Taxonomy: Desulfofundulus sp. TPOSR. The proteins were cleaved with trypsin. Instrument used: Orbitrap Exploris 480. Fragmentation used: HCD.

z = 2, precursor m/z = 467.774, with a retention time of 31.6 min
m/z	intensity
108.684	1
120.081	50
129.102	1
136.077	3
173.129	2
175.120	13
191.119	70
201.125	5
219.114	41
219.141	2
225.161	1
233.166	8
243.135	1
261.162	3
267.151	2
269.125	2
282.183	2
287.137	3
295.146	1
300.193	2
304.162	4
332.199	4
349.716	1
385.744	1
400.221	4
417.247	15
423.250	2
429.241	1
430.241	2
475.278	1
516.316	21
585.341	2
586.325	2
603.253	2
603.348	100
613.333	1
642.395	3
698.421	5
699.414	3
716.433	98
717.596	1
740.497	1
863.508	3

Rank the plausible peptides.
AFLSVLER
Posterior probability: 0.99

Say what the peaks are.
- y5, 603.348
- y6, 716.433
- a2, 191.119
- imm. F, 120.081
- b2, 219.114
- y4, 516.316
- y3, 417.247
- y1, 175.120
- int. FL-CO, 233.166
- y6-H2O, 698.421
- int. LS, 201.125
- y2, 304.162
- y3-NH3, 400.221
- b3, 332.199
- y7, 863.508
- y2-NH3, 287.137
- int. FL, 261.162
- int. LSV-H2O, 282.183
- int. LS-CO, 173.129
- y7-H2O++, 423.250
- y5-NH3, 586.325
- y5-H2O, 585.341
- int. LSV, 300.193
- int. LE, 243.135
- y6-H2O++, 349.716